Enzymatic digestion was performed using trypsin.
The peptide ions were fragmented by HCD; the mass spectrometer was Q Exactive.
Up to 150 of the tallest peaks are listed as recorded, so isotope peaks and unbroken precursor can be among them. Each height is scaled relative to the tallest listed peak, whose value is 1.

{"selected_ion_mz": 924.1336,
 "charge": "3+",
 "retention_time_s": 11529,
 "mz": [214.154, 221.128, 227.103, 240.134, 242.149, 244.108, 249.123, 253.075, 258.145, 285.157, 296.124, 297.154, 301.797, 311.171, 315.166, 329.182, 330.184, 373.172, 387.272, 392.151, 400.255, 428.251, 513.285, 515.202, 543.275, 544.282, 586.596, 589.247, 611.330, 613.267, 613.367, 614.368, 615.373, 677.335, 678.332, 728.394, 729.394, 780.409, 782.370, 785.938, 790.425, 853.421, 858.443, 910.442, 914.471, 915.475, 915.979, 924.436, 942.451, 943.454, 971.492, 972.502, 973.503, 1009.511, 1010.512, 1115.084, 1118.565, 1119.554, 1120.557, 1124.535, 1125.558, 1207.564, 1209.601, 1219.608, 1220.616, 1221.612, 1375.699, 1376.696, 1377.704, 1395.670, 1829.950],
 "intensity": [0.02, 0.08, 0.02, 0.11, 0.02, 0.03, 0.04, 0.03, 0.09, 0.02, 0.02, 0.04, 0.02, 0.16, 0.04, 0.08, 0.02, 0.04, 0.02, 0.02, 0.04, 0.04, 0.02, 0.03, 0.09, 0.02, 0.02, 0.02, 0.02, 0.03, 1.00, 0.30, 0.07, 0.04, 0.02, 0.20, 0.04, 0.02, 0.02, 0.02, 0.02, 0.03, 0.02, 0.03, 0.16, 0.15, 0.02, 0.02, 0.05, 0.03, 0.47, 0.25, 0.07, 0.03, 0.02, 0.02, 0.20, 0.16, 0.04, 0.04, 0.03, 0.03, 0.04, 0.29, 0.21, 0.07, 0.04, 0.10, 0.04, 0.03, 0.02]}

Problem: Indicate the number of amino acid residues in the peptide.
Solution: Peptide length = 26 residues.

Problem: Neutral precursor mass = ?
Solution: The neutral mass is 2769.379 Da, from (m/z − 1.00728) × 3.

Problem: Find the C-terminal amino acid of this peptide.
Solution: Arginine [R].

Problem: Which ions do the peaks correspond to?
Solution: y3 +LVR 387.272 | y5 +PE 613.367 | y6 +D 728.394 | y7 +W 914.471 | y8 +G 971.492 | y9 +F 1118.565 | y10 +T 1219.608 | y12 +GV 1375.699 | b3 +GIS 258.145 | b4 +A 329.182 | b5 +V 428.251 | b6 +D 543.275 | b10 942.451 | b13 +PLG 1209.601 | b3-H2O 240.134 | b4-H2O 311.171 | a5 400.255 | TF-CO internal 221.128 | PE internal 227.103 | GW internal 244.108 | TF internal 249.123 | SAVD internal 373.172 | b4 M+1 330.184 | b6 M+1 544.282 | y5 M+1 614.368 | y5 M+2 615.373 | y6 M+1 729.394 | y7 M+1 915.475 | b10 M+1 943.454 | y8 M+1 972.502 | y8 M+2 973.503 | y10 M+1 1220.616 | y10 M+2 1221.612

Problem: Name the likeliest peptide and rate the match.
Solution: GISAVDPSQSPLGWGVTFGWDPELVR
Confidence: 99%

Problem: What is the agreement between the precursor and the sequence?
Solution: Expected m/z 924.1327; deviation +1.0 ppm.

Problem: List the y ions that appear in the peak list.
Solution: y3, y5, y6, y7, y8, y9, y10 and y12.

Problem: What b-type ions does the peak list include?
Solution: b3, b4, b5, b6, b10 and b13.